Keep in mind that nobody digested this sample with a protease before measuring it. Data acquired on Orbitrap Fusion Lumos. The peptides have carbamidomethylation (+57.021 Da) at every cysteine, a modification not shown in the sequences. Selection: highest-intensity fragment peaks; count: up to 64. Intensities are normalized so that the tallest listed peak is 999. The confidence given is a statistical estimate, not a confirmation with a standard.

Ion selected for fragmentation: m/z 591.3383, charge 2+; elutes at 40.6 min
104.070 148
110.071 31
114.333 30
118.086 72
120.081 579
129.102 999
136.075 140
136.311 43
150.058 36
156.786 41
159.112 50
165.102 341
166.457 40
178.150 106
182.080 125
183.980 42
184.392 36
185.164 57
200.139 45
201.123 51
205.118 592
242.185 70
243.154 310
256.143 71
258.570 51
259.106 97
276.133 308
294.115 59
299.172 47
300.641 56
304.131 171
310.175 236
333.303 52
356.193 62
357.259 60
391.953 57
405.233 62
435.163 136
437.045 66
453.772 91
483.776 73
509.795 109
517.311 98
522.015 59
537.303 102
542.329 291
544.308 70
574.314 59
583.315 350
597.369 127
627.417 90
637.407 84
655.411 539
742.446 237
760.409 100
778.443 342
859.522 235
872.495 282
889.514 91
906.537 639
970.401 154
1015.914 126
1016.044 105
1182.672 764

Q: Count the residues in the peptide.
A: Peptide length = 9 residues.

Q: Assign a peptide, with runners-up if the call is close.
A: FQKLQNIKY, 99%

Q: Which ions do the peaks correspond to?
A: y1 182.080; y2 310.175; y4 537.303; y6 778.443; y7 906.537; y7^2 453.772; b2 276.133; b4 517.311; b7 872.495; y7-17 889.514; b2-17 259.106; int(LQN) 356.193; immonium F 120.081; immonium Y 136.075

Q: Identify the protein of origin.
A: Gem-associated protein 5 (GEMIN5, Q8TEQ6, Homo sapiens), residues 1180 to 1188.

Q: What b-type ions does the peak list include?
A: b2, b4 and b7.

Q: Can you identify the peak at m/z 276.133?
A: That peak, m/z 276.133, is b2: the first 2 residues (FQ), charge 1+.